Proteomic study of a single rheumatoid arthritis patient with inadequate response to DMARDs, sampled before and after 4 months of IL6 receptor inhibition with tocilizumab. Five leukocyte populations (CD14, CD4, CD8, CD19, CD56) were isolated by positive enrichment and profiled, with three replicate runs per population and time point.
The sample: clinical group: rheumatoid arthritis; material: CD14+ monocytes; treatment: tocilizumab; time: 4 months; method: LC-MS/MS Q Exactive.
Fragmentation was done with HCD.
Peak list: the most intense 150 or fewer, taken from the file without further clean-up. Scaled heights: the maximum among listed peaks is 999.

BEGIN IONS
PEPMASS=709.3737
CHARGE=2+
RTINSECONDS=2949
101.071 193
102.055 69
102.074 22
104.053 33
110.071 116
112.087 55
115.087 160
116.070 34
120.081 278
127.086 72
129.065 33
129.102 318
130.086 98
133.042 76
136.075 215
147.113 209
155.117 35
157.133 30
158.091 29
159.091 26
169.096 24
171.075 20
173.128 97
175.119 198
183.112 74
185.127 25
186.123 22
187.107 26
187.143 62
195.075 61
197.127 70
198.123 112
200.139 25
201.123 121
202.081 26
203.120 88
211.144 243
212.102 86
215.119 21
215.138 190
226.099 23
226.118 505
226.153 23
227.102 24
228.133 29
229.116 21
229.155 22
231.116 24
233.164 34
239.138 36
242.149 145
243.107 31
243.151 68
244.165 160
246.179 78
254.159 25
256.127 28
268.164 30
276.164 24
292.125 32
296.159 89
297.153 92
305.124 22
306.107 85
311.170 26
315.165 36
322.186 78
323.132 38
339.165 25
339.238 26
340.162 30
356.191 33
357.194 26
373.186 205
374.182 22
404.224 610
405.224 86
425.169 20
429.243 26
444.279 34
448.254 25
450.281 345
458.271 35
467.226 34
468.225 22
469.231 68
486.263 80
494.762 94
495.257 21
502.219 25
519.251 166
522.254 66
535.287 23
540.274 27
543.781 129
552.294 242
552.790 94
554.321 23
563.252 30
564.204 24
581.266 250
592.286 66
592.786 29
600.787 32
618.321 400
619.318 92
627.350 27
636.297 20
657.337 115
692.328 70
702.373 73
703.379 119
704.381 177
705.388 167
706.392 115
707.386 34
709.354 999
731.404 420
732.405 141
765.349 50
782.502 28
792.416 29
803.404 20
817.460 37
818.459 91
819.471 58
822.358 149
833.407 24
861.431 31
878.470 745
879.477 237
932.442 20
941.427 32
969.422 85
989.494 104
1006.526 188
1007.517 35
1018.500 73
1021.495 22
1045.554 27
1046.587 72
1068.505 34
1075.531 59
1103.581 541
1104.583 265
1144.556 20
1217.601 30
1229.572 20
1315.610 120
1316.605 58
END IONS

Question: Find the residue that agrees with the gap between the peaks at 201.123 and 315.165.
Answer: The spacing of 114.042 matches asparagine (N), whose residue mass is 114.043.

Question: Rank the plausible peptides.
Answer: LSNPQFIVDGATR
Assignment confidence: secure, 99%

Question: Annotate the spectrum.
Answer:
101.07	imm Q
102.07	imm Q isotope
112.09	imm R-17
120.08	imm F
158.09	y1-17
173.13	a2
175.12	y1
183.11	b2-18
201.12	b2
276.16	y2
297.15	b3-18
315.17	b3
340.16	NPQ internal
373.19	PQF internal
404.22	y4
405.22	y4 isotope
494.76	y9-18^2+
495.26	y9-17^2+
519.25	y5
540.27	b5
543.78	y10-17^2+
552.29	y10^2+
618.32	y6
619.32	y6 isotope
731.40	y7
732.41	y7 isotope
878.47	y8
879.48	y8 isotope
989.49	y9-17
1006.53	y9
1103.58	y10
1104.58	y10 isotope